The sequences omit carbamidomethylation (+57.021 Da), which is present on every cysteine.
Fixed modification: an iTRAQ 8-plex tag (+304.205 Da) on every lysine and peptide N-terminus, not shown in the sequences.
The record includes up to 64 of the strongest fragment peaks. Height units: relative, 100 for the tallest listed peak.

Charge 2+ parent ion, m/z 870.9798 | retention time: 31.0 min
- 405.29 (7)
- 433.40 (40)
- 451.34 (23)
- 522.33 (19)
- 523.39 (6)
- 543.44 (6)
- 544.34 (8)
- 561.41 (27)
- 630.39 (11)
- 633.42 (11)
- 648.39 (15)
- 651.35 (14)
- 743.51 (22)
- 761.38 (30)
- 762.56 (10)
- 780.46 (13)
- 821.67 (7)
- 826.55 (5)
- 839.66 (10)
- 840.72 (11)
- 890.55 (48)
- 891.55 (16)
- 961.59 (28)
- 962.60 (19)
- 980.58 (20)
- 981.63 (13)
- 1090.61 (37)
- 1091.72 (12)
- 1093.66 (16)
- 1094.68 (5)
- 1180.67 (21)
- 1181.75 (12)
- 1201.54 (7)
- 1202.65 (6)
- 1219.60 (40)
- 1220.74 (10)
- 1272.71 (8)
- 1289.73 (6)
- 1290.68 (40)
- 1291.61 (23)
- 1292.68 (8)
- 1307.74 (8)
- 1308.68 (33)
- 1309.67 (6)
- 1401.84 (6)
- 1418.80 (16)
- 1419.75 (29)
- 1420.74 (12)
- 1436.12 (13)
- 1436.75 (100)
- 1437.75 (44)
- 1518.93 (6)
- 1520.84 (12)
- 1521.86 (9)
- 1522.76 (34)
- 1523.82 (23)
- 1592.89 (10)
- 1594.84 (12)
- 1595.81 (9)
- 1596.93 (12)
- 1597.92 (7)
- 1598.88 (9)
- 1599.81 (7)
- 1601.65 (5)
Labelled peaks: 451.34 y1 +K, 522.33 y2 +A, 651.35 y3 +E, 780.46 y4 +E, 980.58 y6 +EA, 1093.66 y7 +L, 1180.67 y8 +S, 1308.68 y9 +Q, 561.41 b2 +QQ, 648.39 b3 +S, 761.38 b4 +L, 890.55 b5 +E, 961.59 b6 +A, 1090.61 b7 +E, 1219.60 b8 +E, 1290.68 b9 +A, 633.42 y3-H2O, 543.44 b2-H2O, 544.34 b2-NH3, 630.39 b3-H2O, 743.51 b4-H2O, 1201.54 b8-H2O, 1272.71 b9-H2O, 405.29 a1, 433.40 b1 or y1-H2O, 523.39 y2 13C, 762.56 b4 13C, 891.55 b5 13C, 962.60 b6 13C, 981.63 y6 13C, 1091.72 b7 13C, 1094.68 y7 13C, 1181.75 y8 13C, 1220.74 b8 13C, 1291.61 b9 13C, 1309.67 y9 13C
Sequence: QQSLEAEEAK - 0.99
Intensity explained: 61% | Protein: Drebrin (Dbn1, Q07266) | Residues: 239-248 | Observed mass: 1739.945 Da | Order not shown by the fragments: none

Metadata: Taxon: Rattus rattus. Sample conditions: material: INS-1E insulinoma cells; strain: INS-1E. Proteins were digested with trypsin. Tandem mass spectra were obtained on LTQ Orbitrap Velos by means of CID fragmentation. The fragment scans are low resolution (about ±0.5 m/z).